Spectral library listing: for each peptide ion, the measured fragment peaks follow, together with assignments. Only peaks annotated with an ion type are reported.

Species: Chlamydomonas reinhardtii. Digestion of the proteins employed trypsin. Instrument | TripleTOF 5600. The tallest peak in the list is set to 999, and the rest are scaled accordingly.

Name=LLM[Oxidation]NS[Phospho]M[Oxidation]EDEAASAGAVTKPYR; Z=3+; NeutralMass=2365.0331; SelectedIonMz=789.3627
	227.176 [149] b2
	374.212 [157] b3
	382.219 [120] y6++
	418.206 [251] y3-NH3
	435.233 [350] y3
	446.257 [74] y8++
	525.290 [55] y10++
	563.326 [352] y4
	664.390 [751] y5
	713.971 [121] y19+++
	756.691 [101] precursor-H3PO4+++
	763.454 [517] y6
	768.032 [55] precursor-CH4SO+++
	768.361 [110] precursor-CH4SO+++ M+1
	834.499 [130] y7
	856.414 [37] y16++
	890.931 [83] y17-H3PO4++
	891.517 [999] y8
	947.951 [111] y18-H3PO4++
	962.565 [322] y9
	1046.373 [64] b8
	1049.588 [983] y10
	1120.623 [420] y11
	1175.430 [84] b9
	1191.676 [139] y12
	1320.717 [102] y13
END
Probability: 99%